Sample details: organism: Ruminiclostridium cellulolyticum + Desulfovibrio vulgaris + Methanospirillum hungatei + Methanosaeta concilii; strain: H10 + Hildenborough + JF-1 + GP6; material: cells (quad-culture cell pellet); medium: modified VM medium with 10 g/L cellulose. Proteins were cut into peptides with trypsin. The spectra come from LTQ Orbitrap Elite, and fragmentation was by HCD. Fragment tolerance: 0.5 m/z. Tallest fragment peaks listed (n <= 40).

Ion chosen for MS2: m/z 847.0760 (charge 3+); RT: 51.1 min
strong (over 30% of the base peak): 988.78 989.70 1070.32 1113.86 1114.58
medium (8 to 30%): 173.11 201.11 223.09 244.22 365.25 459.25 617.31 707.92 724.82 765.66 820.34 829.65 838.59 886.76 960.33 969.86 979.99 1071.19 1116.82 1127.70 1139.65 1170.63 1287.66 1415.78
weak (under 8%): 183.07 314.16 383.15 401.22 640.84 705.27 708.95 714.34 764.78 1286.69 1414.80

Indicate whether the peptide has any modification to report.
The answer is no.

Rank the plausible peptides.
#1 EAISYGFDEIQFDYVRFPTGGK | 99%

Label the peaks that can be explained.
  459.25 y5
  1139.65 y10
  1286.69 y11
  1414.80 y12
  707.92 y12++
  764.78 y13++
  886.76 y15++
  960.33 y16++
  988.78 y17++
  1070.32 y18++
  1113.86 y19++
  201.11 b2
  314.16 b3
  401.22 b4
  244.22 y3-NH3
  183.07 b2-H2O
  383.15 b4-H2O
  173.11 a2
  820.34 y14-H2O++ or y14-NH3++
  1415.78 y12 iso1

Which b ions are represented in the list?
b2, b3 and b4.

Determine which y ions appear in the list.
y5, y10, y11, y12, y13, y15, y16, y17, y18 and y19.

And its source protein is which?
DUF4015 domain-containing protein (Ccel_2402, B8I5J6, Ruminiclostridium cellulolyticum), residues 234 to 255.

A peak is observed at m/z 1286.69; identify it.
That peak, m/z 1286.69, is y11: the last 11 residues (FDYVRFPTGGK), charge 1+.